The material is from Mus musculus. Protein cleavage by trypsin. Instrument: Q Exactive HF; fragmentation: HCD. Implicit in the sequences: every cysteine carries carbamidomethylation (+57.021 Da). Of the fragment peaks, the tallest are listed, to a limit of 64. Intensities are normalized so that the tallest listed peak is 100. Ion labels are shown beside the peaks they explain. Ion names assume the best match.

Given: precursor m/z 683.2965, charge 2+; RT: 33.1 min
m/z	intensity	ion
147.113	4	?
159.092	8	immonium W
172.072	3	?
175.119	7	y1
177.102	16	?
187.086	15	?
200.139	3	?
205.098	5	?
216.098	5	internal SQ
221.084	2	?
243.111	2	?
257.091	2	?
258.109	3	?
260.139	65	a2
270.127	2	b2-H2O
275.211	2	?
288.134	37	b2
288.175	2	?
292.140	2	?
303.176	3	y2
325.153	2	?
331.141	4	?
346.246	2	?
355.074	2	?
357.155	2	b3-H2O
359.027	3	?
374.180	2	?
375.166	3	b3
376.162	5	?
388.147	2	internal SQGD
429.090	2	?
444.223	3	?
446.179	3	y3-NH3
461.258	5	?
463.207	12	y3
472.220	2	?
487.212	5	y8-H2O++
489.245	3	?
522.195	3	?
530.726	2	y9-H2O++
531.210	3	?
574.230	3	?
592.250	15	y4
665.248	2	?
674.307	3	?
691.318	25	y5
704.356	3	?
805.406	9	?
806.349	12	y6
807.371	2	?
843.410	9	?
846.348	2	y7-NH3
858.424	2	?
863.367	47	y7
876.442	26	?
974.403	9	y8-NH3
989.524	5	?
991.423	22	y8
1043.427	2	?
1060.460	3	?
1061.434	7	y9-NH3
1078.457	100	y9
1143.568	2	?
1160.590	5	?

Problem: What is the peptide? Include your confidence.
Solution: {"TWSQGDVECQR": 0.99}
Another precursor seems to contribute: GFGNIATNEDAKK (2+, m/z 682.84): 147.113 y1 | 205.098 b2 | 346.246 y3 | 376.162 b4 | 489.245 b5 | 704.356 y6 | 805.406 y7 | 876.442 y8 | 989.524 y9 | 1160.590 y11